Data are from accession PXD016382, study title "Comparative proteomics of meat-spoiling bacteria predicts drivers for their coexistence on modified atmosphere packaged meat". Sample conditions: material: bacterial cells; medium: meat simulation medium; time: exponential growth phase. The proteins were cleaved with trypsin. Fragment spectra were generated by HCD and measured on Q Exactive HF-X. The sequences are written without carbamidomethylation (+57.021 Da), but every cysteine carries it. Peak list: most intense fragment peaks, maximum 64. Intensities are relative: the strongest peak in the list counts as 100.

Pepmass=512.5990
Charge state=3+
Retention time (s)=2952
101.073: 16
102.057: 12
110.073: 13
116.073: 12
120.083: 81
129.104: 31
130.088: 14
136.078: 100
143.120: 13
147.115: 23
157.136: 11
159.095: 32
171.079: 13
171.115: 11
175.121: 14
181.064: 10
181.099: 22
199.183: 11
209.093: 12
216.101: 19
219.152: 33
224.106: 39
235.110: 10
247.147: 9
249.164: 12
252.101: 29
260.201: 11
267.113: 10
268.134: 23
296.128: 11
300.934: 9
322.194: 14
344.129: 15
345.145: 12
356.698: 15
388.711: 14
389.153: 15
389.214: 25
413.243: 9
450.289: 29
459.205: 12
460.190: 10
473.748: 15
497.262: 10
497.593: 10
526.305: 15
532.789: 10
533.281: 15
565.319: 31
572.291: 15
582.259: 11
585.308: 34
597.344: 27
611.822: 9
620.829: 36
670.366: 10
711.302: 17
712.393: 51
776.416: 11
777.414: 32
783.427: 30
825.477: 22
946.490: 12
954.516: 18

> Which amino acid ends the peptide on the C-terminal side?
K (lysine).

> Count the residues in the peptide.
Residues: 12.

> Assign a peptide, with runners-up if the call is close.
QNYALYWAHEIK
ID confidence: near certain, 99%

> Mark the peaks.
147.115: y1 +K
260.201: y2 +I
526.305: y4 +HE
597.344: y5 +A
783.427: y6 +W
946.490: y7 +Y
473.748: y7 2+
129.104: y1-H2O
130.088: y1-NH3
389.153: b3-NH3
459.205: b4-H2O
460.190: b4-NH3
572.291: b5-H2O
101.073: a1
102.057: imm. E
110.073: imm. H
136.078: imm. Y
159.095: imm. W

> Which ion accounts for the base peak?
What appears at m/z 136.078 is imm. Y, namely the immonium ion of tyrosine.